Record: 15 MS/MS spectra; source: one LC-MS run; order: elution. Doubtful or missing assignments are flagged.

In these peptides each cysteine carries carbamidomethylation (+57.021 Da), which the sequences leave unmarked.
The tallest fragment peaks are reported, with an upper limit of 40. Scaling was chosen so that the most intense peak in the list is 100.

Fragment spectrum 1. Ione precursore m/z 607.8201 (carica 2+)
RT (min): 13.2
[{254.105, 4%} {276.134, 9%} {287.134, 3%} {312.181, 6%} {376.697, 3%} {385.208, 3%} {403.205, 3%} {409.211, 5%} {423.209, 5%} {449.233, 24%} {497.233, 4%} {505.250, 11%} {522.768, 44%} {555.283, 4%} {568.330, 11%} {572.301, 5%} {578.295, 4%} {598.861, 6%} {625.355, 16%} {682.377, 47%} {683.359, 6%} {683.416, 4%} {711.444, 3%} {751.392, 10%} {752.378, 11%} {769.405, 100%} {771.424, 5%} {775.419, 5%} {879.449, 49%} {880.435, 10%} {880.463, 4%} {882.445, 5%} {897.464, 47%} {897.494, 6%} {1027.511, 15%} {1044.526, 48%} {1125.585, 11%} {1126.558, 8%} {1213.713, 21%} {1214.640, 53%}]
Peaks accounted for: 276.134 internal FQ, 312.181 y2, 376.697 y7-NH3²⁺, 385.208 y7²⁺, 423.209 y3-NH3, 449.233 y8²⁺, 522.768 y9²⁺, 568.330 y4, 572.301 y10²⁺, 625.355 y5, 682.377 y6, 751.392 y7-H2O, 752.378 y7-NH3, 769.405 y7, 775.419 b8, 879.449 y8-H2O, 880.435 y8-NH3, 897.464 y8, 1027.511 y9-NH3, 1044.526 y9, 1125.585 y10-H2O, 1126.558 y10-NH3, 1214.640 precursor
Candidates:
* AVFQSGGKQHR | secure
Monoisotopic mass: 1213.6316 Da; Source protein: Large ribosomal subunit protein bL21 (rplU, P0AG49); Protein's organism: Escherichia coli; Peptide ends: one end was not made by the enzyme

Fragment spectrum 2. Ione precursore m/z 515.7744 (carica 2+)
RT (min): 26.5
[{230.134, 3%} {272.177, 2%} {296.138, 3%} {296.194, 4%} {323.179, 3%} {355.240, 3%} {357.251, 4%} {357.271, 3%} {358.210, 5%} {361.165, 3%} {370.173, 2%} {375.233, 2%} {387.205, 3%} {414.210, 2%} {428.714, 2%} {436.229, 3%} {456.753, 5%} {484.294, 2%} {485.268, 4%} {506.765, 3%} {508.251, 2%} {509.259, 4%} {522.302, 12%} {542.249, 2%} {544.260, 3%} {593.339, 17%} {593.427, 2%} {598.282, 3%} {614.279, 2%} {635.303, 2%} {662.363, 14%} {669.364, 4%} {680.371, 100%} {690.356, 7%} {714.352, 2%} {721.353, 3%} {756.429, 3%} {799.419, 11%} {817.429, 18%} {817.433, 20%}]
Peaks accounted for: 323.179 a3, 358.210 y3-NH3, 375.233 y3, 428.714 b8²⁺, 456.753 y8-H2O²⁺, 506.765 precursor-H2O²⁺, 522.302 y4, 593.339 y5, 662.363 y6-H2O, 680.371 y6, 799.419 y7-H2O, 817.433 y7
Candidates:
* (carb)-GLHSAFTVR | probable
Monoisotopic mass: 1029.5356 Da; Source protein: Large ribosomal subunit protein bL19 (rplS, P0A7K8); Protein's organism: Escherichia coli

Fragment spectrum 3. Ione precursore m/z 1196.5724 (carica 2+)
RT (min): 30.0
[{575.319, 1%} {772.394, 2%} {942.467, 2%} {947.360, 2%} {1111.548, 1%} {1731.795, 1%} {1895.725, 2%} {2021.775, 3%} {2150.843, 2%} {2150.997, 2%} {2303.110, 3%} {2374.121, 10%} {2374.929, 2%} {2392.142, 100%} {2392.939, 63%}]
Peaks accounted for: 575.319 b5, 942.467 y8, 2150.997 y19, 2303.110 b20, 2392.142 precursor
Candidates:
* QIGIYSPNGQQYTPQDREQVA | uncertain

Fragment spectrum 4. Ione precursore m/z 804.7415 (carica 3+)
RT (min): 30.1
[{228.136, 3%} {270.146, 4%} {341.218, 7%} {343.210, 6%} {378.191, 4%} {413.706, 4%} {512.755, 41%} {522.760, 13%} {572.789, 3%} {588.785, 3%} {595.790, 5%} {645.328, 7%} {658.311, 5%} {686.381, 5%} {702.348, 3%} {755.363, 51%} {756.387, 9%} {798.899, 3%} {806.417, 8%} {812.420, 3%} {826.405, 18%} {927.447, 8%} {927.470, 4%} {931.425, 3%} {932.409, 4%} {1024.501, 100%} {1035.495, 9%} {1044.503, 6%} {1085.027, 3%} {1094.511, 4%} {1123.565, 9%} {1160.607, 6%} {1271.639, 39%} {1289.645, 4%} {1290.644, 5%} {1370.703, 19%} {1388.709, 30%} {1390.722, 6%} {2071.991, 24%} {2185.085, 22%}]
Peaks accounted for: 228.136 b2, 270.146 internal PTA, 341.218 b3, 343.210 y3, 378.191 y7²⁺, 413.706 y8²⁺, 512.755 y10²⁺, 645.328 b11²⁺, 658.311 y6, 755.363 y7, 826.405 y8, 927.447 y9, 1024.501 y10, 1035.495 b19²⁺, 1123.565 y11, 1271.639 b11-H2O, 1289.645 b11, 1290.644 b11 isotope, 1370.703 b12-H2O, 1388.709 b12, 2071.991 y19, 2185.085 y20
Candidates:
* NIIGVERNEYTVPTAPAEDAPR | probable
Monoisotopic mass: 2411.2081 Da; Source protein: Biosynthetic arginine decarboxylase (speA, Q8XCX9); Protein's organism: Escherichia coli; Peptide ends: one end was not made by the enzyme

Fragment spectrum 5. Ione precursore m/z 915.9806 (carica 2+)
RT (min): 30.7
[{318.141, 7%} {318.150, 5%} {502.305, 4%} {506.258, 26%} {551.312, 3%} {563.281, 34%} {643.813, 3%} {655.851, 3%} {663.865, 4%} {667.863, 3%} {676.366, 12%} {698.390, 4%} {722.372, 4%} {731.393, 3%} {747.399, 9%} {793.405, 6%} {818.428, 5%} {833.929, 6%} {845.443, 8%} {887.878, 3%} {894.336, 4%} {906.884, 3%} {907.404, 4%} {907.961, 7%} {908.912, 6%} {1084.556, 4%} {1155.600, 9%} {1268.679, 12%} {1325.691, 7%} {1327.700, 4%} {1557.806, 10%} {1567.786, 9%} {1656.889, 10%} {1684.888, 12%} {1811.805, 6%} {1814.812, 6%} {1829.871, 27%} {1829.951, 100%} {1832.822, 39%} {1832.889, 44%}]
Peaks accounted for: 318.141 internal GPY, 506.258 y4, 563.281 y5, 676.366 y6, 731.393 b7, 747.399 y7, 793.405 b16²⁺, 818.428 y8, 833.929 b17-H2O²⁺, 845.443 b8, 1084.556 b11, 1155.600 b12, 1268.679 b13, 1325.691 b14, 1567.786 b16-H2O, 1656.889 a17, 1684.888 b17
Candidates:
* SKTIATENAPAAIGPYVQ | secure
Monoisotopic mass: 1829.9523 Da; Source protein: 2-iminobutanoate/2-iminopropanoate deaminase (ridA, P0AF93); Protein's organism: Escherichia coli; Peptide ends: one end was not made by the enzyme

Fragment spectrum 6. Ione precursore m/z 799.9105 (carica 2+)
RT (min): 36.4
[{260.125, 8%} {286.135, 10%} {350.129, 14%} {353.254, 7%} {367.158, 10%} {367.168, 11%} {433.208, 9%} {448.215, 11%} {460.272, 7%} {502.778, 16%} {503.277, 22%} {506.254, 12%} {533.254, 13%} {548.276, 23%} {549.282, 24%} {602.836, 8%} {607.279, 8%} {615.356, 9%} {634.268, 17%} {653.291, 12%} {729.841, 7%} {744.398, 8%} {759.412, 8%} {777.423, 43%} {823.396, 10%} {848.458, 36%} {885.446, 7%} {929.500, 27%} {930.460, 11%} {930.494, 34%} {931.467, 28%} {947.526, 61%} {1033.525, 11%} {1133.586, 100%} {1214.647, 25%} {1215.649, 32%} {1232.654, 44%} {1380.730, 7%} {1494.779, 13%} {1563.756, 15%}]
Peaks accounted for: 350.129 y3-NH3, 367.158 y3, 367.168 b3, 433.208 internal GEVF, 448.215 y4-H2O, 502.778 b10²⁺, 549.282 b5-H2O, 759.412 b7-H2O, 777.423 b7, 848.458 b8, 930.494 b9-NH3, 947.526 b9, 1133.586 b11, 1214.647 b12-H2O, 1215.649 b12-H2O isotope, 1232.654 b12
Candidates:
* QHTVTPIAVGEVFNS | secure
Monoisotopic mass: 1597.8100 Da; Source protein: Starvation-sensing protein RspA (rspA, P38104); Protein's organism: Escherichia coli; Peptide ends: one end was not made by the enzyme

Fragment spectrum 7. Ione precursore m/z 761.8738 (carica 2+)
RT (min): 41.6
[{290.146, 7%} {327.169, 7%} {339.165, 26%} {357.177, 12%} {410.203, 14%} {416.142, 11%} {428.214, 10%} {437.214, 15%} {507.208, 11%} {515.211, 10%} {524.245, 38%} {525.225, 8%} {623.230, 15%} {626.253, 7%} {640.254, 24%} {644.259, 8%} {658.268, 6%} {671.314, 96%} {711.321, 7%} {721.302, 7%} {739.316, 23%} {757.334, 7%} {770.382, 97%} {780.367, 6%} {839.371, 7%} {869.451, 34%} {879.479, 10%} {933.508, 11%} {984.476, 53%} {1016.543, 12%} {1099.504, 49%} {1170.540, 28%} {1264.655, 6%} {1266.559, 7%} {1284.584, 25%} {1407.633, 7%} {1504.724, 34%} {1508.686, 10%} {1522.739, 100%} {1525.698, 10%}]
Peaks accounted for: 507.208 b4, 626.253 b5-H2O, 879.479 y7, 1016.543 y8, 1264.655 y10, 1522.739 precursor
Candidates:
* EEFTHFLEELTK | favoured

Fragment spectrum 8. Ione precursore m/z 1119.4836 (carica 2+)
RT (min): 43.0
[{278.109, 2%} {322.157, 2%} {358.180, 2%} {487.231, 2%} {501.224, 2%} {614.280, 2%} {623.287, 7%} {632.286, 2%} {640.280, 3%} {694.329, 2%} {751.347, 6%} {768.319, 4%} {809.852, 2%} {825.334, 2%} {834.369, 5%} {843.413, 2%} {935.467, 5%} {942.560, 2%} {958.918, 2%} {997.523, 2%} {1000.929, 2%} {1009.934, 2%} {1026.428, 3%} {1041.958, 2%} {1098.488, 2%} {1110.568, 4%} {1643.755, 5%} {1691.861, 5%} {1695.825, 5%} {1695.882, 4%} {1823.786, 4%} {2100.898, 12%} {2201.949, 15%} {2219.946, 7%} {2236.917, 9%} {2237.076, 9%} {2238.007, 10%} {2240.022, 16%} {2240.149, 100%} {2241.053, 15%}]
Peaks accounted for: 278.109 b2, 322.157 y3, 623.287 y6, 694.329 y7, 751.347 y8, 768.319 b6, 825.334 b7, 935.467 y10, 2100.898 b20-H2O
Candidates:
* NYTPYEGDESFLAGATEATTT | probable
Monoisotopic mass: 2236.9648 Da; Source protein: Formate acetyltransferase 1 (pflB, P09373); Protein's organism: Escherichia coli; Peptide ends: one end was not made by the enzyme

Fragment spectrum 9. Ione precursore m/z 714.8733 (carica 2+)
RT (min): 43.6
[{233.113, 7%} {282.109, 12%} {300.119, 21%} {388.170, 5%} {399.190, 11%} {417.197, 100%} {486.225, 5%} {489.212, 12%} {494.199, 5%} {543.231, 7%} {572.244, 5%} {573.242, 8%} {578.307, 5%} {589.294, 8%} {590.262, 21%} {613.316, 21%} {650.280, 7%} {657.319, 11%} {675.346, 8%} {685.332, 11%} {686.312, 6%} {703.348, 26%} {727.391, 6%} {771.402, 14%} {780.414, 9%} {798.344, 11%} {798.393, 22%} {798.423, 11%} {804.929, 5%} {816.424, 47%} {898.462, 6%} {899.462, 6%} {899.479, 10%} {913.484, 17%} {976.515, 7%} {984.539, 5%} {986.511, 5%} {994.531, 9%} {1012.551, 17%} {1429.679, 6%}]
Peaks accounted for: 233.113 y2, 282.109 internal PSD-H2O, 300.119 internal PSD, 399.190 y4-H2O, 417.197 y4, 489.212 internal TCNI, 589.294 b5, 613.316 y6, 675.346 a6, 685.332 b6-H2O, 686.312 b6-NH3, 703.348 b6, 798.423 b7-H2O, 816.424 b7, 913.484 b8, 994.531 b9-H2O, 1012.551 b9
Candidates:
* LLTTCNIPVPSDV | secure
Monoisotopic mass: 1427.7330 Da; Source protein: Phosphoglycerate kinase (pgk, Q8XD03); Protein's organism: Escherichia coli; Peptide ends: one end was not made by the enzyme

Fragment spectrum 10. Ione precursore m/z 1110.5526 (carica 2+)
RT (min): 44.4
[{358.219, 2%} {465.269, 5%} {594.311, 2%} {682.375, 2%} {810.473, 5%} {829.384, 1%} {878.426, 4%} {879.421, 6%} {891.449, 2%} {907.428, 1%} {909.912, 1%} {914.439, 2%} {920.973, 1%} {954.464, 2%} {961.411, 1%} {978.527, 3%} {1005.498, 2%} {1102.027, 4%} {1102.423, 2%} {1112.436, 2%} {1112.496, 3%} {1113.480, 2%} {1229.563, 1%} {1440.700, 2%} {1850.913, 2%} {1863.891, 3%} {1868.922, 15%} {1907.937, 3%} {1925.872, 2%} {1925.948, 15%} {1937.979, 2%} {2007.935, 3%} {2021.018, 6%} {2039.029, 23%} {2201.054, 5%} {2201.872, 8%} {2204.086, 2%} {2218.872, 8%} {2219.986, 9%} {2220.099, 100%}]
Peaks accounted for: 465.269 y4, 594.311 y5, 682.375 b7, 810.473 b8, 878.426 b16²⁺, 954.464 b18-H2O²⁺, 1102.027 precursor-NH3²⁺, 1440.700 b14, 1850.913 b17-H2O, 1863.891 y16, 1868.922 b17, 1907.937 b18-H2O, 1925.948 b18, 2007.935 y18, 2021.018 b19-H2O, 2039.029 b19, 2220.099 precursor
Candidates:
* IVGSPDLKPETSESWELGLY | secure
Monoisotopic mass: 2219.0998 Da; Source protein: Colicin I receptor (cirA, P17315); Protein's organism: Escherichia coli; Peptide ends: one end was not made by the enzyme

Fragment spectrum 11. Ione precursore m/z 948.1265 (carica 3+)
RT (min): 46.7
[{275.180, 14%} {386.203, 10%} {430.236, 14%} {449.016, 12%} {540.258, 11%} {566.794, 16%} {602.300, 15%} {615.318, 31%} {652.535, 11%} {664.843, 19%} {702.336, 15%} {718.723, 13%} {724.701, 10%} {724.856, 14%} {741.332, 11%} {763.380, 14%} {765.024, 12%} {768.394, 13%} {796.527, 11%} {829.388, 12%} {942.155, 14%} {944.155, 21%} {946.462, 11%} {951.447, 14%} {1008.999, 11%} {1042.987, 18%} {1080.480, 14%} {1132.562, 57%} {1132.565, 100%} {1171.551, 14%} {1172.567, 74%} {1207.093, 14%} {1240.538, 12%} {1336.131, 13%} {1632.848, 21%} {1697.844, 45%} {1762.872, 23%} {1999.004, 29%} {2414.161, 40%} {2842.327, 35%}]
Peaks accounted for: 540.258 b6-H2O, 702.336 b13-H2O²⁺, 946.462 b17²⁺, 951.447 y9, 1042.987 y18²⁺, 1080.480 y10, 1171.551 y21²⁺, 1207.093 y22²⁺, 1762.872 b16, 2842.327 precursor
Candidates:
* GMLQAGSLLCFDKLVEEGTDPAYAEK | uncertain

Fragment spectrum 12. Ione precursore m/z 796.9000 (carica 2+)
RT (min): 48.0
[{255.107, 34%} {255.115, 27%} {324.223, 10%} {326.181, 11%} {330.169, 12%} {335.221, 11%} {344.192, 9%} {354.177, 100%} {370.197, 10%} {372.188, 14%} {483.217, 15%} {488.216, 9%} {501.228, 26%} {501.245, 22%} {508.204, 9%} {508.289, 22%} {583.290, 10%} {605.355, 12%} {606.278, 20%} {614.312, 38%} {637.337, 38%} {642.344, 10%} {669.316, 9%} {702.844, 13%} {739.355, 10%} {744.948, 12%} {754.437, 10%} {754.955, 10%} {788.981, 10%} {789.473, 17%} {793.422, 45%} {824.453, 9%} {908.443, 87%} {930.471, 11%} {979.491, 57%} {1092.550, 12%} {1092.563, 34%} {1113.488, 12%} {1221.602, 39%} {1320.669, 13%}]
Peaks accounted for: 255.107 b3-H2O, 344.192 a4, 354.177 b4-H2O, 372.188 b4, 483.217 b5-H2O, 501.228 b5, 508.289 y4, 614.312 b6, 637.337 y5, 702.844 y13-NH3²⁺, 793.422 y7, 908.443 y8, 979.491 y9, 1092.563 y10, 1221.602 y11, 1320.669 y12
Candidates:
* (carb)-GATVELADGVEGYLR | favoured

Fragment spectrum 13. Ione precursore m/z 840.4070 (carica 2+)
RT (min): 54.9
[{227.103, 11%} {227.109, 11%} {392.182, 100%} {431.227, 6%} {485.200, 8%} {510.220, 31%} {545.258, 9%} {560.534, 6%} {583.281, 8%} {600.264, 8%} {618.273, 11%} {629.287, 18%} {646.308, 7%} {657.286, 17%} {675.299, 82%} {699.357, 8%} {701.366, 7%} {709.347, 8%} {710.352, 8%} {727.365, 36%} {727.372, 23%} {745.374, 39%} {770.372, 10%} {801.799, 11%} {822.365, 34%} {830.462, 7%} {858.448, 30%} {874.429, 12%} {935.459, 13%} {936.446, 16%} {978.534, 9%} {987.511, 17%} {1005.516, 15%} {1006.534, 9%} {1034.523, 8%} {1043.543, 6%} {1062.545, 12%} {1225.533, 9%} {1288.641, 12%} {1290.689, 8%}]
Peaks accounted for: 227.103 internal PE, 392.182 y3, 545.258 b6, 600.264 y5-H2O, 618.273 y5, 646.308 b7, 657.286 y6-H2O, 675.299 y6, 727.365 b8-H2O, 745.374 b8, 822.365 y7, 830.462 a9, 858.448 b9, 935.459 y8, 987.511 b10-H2O, 1005.516 b10, 1034.523 y9, 1062.545 b11, 1288.641 b13
Candidates:
* STGIADTVLFGPEPEF | probable
Monoisotopic mass: 1678.8090 Da; Source protein: Glutamine synthetase (glnA, P0A9C7); Protein's organism: Escherichia coli; Peptide ends: one end was not made by the enzyme

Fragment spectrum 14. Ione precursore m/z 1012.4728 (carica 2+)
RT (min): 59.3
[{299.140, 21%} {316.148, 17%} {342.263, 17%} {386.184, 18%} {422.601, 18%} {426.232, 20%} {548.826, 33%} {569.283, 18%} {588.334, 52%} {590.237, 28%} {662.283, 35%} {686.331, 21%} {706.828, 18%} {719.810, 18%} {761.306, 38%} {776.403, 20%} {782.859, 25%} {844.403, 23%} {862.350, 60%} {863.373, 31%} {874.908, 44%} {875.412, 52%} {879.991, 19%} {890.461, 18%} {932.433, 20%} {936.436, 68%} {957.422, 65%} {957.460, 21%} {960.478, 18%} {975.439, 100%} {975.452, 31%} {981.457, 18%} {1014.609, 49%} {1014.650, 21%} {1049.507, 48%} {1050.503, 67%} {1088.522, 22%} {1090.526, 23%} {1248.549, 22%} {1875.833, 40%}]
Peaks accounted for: 316.148 b3, 588.334 y6, 761.306 b7, 776.403 y8, 862.350 b8, 957.422 b9-H2O, 975.439 b9, 1049.507 y10, 1088.522 b10, 1248.549 b11, 1875.833 b18-NH3
Candidates:
* SDLMGEQTILCGMLQAGSL | probable
Monoisotopic mass: 2022.9424 Da; Source protein: Ketol-acid reductoisomerase (NADP(+)) (ilvC, P58256); Protein's organism: Escherichia coli; Peptide ends: one end was not made by the enzyme

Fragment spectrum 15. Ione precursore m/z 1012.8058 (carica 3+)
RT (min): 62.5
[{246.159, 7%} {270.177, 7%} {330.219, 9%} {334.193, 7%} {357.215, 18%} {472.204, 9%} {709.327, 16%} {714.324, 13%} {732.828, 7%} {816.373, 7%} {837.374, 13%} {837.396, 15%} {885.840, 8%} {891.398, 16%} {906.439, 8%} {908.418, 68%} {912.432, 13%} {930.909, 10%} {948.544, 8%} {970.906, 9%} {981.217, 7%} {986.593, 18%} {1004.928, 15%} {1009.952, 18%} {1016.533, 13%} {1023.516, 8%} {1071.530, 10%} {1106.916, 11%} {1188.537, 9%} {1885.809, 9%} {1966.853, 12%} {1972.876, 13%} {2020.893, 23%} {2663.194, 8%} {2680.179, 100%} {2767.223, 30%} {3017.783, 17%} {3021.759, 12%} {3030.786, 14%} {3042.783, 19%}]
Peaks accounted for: 246.159 y2, 270.177 b2, 357.215 b3, 472.204 internal PSTAD, 709.327 y6, 837.396 y7, 891.398 y8-NH3, 908.418 y8, 1885.809 b16-NH3, 1966.853 y16, 2663.194 y23-NH3, 2680.179 y23, 2767.223 y24
Candidates:
* (carb)-LLSPSTADEIWNECNELLAQDNFSAR | uncertain

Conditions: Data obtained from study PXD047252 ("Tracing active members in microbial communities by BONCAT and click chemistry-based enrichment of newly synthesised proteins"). The study's record names Saccharomyces cerevisiae and Escherichia coli str. K-12 substr. W3110. The study develops a workflow to enrich newly synthesised proteins labelled by BONCAT (azidohomoalanine) using click chemistry and streptavidin affinity capture for metaproteomics. It was tested on a mixture of AHA-labelled E. coli shifted from glucose to lactose and unlabelled yeast. It was then applied to a laboratory biogas reactor community shifted from glucose to ethanol. Recorded for this sample: extract: newly synthesised protein eluate (amino acid-blocked streptavidin beads). The protein sample was treated with trypsin for digestion. The instrument in this experiment was Bruker Daltonics timsTOF series.